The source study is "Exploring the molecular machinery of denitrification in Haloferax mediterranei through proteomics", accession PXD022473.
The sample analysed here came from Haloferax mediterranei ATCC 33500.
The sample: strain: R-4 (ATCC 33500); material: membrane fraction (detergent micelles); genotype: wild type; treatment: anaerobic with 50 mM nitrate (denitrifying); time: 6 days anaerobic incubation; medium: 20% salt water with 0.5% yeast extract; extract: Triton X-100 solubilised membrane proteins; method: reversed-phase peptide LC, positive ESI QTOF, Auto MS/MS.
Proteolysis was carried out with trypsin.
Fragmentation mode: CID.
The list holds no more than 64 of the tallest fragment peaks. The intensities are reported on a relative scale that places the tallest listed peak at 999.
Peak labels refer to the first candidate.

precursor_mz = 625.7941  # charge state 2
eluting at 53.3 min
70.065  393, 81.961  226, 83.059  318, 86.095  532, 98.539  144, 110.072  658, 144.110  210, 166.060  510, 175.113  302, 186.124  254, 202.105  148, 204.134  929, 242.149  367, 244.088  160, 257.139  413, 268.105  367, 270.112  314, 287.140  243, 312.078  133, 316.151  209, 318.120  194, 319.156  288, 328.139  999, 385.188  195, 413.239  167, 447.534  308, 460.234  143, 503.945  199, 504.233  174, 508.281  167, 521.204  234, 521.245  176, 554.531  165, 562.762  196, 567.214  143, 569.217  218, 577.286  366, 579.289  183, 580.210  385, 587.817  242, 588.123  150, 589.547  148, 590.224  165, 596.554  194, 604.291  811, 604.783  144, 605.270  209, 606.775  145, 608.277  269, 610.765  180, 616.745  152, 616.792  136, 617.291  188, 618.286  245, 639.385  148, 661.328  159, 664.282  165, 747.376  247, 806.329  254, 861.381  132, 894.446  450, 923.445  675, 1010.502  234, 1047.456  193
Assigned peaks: none
Potential peptides: no confident match